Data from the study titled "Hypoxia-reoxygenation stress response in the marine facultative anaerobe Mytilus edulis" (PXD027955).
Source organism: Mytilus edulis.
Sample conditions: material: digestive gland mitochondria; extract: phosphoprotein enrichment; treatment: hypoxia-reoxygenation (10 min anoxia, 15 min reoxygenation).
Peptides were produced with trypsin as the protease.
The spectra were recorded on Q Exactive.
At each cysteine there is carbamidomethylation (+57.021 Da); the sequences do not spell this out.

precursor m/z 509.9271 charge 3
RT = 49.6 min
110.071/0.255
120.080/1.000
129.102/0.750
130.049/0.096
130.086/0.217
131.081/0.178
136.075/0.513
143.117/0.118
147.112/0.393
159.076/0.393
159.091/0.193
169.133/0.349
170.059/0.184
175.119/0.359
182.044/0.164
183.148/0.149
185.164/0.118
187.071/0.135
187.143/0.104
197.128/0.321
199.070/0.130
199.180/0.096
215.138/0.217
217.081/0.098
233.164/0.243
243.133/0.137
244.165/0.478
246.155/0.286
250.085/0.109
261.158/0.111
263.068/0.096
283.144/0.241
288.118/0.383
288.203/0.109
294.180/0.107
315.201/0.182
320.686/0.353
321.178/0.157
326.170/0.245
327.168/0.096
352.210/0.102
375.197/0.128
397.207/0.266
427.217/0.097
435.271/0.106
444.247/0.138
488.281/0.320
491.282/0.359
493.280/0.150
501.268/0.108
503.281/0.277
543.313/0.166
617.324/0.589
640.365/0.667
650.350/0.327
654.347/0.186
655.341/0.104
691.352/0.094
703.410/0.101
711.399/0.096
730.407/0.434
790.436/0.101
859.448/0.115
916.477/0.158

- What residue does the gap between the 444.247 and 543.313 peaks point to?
  A gap of 99.066 fits valine (V), residue mass 99.068.

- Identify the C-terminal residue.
  The residue is lysine (K).

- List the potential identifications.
  DM(ox)KPLSEAPVEAPK
Confidence: 0.99

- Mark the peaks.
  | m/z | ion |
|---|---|
| 129.102 | y1-H2O |
| 130.086 | y1-NH3 |
| 147.112 | y1 |
| 199.070 | b2-CH4SO |
| 244.165 | y2 |
| 263.068 | b2 |
| 315.201 | y3 |
| 320.686 | y6 2+ |
| 427.217 | y4-NH3 |
| 444.247 | y4 |
| 543.313 | y5 |
| 640.365 | y6 |
| 711.399 | y7 |
Another precursor seems to contribute: TGEIEIEAR (2+, m/z 509.26): b2 159.076, y1 175.119, y2 246.155, b3 288.118, y3 375.197, y4 488.281, y5 617.324, y6 730.407, y7 859.448